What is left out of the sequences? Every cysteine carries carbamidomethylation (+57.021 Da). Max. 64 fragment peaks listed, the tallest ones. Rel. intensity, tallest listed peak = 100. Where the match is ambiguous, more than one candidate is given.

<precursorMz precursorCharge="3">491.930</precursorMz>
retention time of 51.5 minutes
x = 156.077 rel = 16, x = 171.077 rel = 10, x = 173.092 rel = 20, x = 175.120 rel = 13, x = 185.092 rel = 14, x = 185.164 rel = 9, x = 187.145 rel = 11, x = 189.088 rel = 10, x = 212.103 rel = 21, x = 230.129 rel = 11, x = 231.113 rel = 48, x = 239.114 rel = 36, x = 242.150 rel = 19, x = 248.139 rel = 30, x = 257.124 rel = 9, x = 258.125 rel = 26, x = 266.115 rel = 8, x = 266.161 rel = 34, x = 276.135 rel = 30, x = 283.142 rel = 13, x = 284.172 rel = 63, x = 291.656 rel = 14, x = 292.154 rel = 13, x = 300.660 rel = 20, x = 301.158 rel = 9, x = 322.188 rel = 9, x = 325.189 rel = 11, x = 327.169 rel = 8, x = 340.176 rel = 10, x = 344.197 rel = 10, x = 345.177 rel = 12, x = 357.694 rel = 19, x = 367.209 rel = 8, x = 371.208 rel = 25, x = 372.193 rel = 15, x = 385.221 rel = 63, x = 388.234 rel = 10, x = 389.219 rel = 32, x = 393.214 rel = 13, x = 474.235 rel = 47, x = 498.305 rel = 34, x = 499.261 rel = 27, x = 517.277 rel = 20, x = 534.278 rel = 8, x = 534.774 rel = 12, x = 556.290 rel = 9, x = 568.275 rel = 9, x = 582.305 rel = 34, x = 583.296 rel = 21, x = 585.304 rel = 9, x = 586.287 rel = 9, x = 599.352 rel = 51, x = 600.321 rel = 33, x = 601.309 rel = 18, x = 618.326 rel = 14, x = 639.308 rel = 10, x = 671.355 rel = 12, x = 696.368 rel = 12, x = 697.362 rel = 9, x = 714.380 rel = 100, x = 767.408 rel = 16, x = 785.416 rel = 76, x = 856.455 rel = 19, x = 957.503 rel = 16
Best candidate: QFIQTAAN[+0.9840]TITHK
Chance of being right: 0.99
Modifications: deamidation on N8
Explained intensity: 62%
Backbone bonds with an ion: 10 of 12
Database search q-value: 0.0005
Measured neutral mass: 1472.768 Da
Residues the ladder does not order: Q1-F2, H12-K13
Labelled peaks: 173.092 -> internal TA | 239.114 -> internal TH | 242.150 -> internal IQ | 248.139 -> a_2 | 258.125 -> b_2-H2O | 266.161 -> y_2-H2O | 276.135 -> b_2 | 284.172 -> y_2 | 357.694 -> y_6^2+ | 367.209 -> y_3-H2O | 371.208 -> b_3-H2O | 372.193 -> b_3-NH3 | 385.221 -> y_3 | 389.219 -> b_3 | 393.214 -> y_7^2+ | 498.305 -> y_4 | 517.277 -> b_4 | 534.278 -> y_10-H2O^2+ | 534.774 -> y_10-NH3^2+ | 599.352 -> y_5 | 600.321 -> b_5-H2O | 618.326 -> b_5 | 671.355 -> b_6-H2O | 696.368 -> y_6-H2O | 714.380 -> y_6 | 767.408 -> y_7-H2O | 785.416 -> y_7 | 856.455 -> y_8 | 957.503 -> y_9

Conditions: The analysed material came from Bombyx mori. Conditions of this sample: material: whole animal; time: egg, freshly laid (white); stage: egg. The protease here was trypsin. Data were collected with HCD fragmentation on Orbitrap Exploris 480.